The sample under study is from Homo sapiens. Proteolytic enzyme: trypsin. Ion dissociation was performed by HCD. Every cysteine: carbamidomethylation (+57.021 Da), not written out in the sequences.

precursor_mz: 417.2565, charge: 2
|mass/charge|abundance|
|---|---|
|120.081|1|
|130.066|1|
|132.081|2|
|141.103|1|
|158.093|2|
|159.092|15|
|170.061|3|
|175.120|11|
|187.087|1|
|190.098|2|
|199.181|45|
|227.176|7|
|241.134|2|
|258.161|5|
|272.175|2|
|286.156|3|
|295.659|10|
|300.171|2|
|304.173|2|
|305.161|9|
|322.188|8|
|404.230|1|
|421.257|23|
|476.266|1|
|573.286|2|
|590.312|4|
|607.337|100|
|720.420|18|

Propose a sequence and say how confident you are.
LLWVFR
Estimated probability: 0.99
Other contenders: none close

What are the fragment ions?
- 120.081: F immonium
- 158.093: y1-17
- 159.092: W immonium
- 175.120: y1
- 199.181: a2
- 227.176: b2
- 258.161: internal WV-28
- 272.175: internal LW-28
- 286.156: internal WV
- 295.659: y4-17^2
- 300.171: internal LW
- 304.173: y4^2
- 305.161: y2-17
- 322.188: y2
- 404.230: y3-17
- 421.257: y3
- 590.312: y4-17
- 607.337: y4
- 720.420: y5

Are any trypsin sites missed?
Zero.

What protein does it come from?
Leucine-rich repeat and immunoglobulin-like domain-containing nogo receptor-interacting protein 1 (LINGO1, Q96FE5), residues 377 to 382.

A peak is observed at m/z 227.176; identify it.
The ion b2 gives the peak at m/z 227.176; it corresponds to the first 2 residues (LL), charge 1+.